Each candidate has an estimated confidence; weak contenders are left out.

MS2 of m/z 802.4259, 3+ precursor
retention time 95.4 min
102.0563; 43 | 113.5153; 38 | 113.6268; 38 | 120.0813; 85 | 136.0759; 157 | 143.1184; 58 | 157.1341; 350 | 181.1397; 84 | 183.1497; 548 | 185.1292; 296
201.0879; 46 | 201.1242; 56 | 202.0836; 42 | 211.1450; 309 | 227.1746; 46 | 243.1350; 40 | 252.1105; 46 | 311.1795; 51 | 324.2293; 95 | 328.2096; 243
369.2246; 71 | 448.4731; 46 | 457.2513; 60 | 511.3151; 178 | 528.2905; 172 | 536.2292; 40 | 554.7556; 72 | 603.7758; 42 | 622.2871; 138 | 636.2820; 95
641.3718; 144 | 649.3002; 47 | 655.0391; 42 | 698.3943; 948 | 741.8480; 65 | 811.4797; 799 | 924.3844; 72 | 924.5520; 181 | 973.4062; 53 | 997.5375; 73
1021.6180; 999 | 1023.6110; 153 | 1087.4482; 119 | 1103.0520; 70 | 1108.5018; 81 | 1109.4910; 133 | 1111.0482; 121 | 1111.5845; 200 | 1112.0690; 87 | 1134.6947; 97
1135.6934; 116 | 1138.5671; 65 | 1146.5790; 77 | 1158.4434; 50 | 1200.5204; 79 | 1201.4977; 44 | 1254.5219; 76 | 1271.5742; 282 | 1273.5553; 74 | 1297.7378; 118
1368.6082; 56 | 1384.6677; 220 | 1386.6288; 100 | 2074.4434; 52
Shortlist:
  IANDNSLNHEYLPILGLAEFR[Label:13C(6)] (almost certain)
Calculated mass: 2404.2482 Da
Intensity explained: 76%
Bonds covered: 13 of 20
Protein match: Aspartate aminotransferase, cytoplasmic (GOT1, P17174)
Residues: 61-81
Peaks accounted for:
m/z 181.1397: y1
m/z 328.2096: y2
m/z 457.2513: y3
m/z 528.2905: y4
m/z 641.3718: y5
m/z 698.3943: y6
m/z 811.4797: y7
m/z 924.5520: y8
m/z 1021.6180: y9
m/z 511.3151: y9++
m/z 1134.6947: y10
m/z 1297.7378: y11
m/z 1146.5790: y20++
m/z 185.1292: b2
m/z 1108.5018: b10
m/z 554.7556: b10++
m/z 1271.5742: b11
m/z 636.2820: b11++
m/z 1384.6677: b12
m/z 311.1795: y2-NH3
m/z 1254.5219: b11-NH3
m/z 157.1341: a2
m/z 183.1497: internal-LP-CO
m/z 201.0879: internal-AE
m/z 201.1242: internal-SL
m/z 202.0836: internal-NS
m/z 211.1450: internal-LP
m/z 227.1746: internal-IL
m/z 252.1105: internal-NH
m/z 324.2293: internal-LPI
m/z 102.0563: Imm-E
m/z 120.0813: Imm-F
m/z 136.0759: Imm-Y
m/z 1135.6934: y10 isotope

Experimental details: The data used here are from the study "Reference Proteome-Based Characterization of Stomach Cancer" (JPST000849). Sample origin: Homo sapiens. Recorded for this sample: strain: SNU-16; material: cells; health: stomach cancer; fraction: fraction 6. Proteolysis was carried out with trypsin. Fragmentation by HCD; spectra measured on Q Exactive.